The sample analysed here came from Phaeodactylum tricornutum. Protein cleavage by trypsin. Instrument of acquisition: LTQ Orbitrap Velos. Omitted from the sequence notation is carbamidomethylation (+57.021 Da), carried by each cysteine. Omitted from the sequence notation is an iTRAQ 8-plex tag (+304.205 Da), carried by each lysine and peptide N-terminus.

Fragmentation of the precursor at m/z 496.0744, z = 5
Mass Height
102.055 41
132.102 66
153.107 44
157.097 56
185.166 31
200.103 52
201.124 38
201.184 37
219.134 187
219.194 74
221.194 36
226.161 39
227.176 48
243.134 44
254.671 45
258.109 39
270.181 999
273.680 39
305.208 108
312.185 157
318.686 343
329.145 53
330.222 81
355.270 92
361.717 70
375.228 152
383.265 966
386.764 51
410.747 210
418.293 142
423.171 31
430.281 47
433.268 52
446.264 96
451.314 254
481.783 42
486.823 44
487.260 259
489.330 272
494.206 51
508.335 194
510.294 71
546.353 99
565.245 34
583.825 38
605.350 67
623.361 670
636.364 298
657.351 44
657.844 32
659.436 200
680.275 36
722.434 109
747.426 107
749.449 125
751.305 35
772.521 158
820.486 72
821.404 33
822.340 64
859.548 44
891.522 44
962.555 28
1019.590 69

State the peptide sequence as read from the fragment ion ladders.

Given a precursor m/z of 496.0744 and a charge of 5+, the neutral mass equals 2475.336 Da.

y fragments, read from the C-terminus, starting with one water and one proton (19.018):
y1 451.314: +432.296 = K(+304.21)
y2 508.335: +57.021 = G
y3 623.361: +115.026 = D
y4 722.434: +99.073 = V
Interval from the last y ion to the full peptide (MH+): 1753.91 = a gap, left open

The b series goes from the N-terminus, and its starting value is a proton (1.007):
b1 418.293: +417.286 = L/I with the terminal +304.21
b2 489.330: +71.037 = A
b3 636.364: +147.034 = M(+15.99)
b4 749.449: +113.085 = L/I
b5 820.486: +71.037 = A
b6 891.522: +71.036 = A
b7 962.555: +71.033 = A

Joining the ladders at b 962.555 and y 722.434: 792.36 = a gap, left open

Result: LAM[Oxidation]LAAA[792.36]VDGK, incomplete where a mass is shown. L is written for L/I.

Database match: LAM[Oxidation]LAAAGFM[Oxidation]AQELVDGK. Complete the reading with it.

792.36 = GFM[Oxidation]AQEL (calculated 792.348)
Its calculated mass is 2475.333 Da, and the precursor gives 2475.336.

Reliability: almost certain
Matched peaks: 102.06 -> immonium E | 200.10 -> internal-AAG | 226.16 -> y1++ | 254.67 -> y2++ | 305.21 -> cleaved tag | 312.19 -> y3++ | 329.15 -> internal-AQE | 361.72 -> y4++ | 418.29 -> b1 | 451.31 -> y1 | 489.33 -> b2 | 494.21 -> internal-FM[Oxidation]AQ | 508.34 -> y2 | 605.35 -> y3-H2O | 623.36 -> y3 | 636.36 -> b3 | 722.43 -> y4 | 749.45 -> b4 | 820.49 -> b5 | 891.52 -> b6 | 962.56 -> b7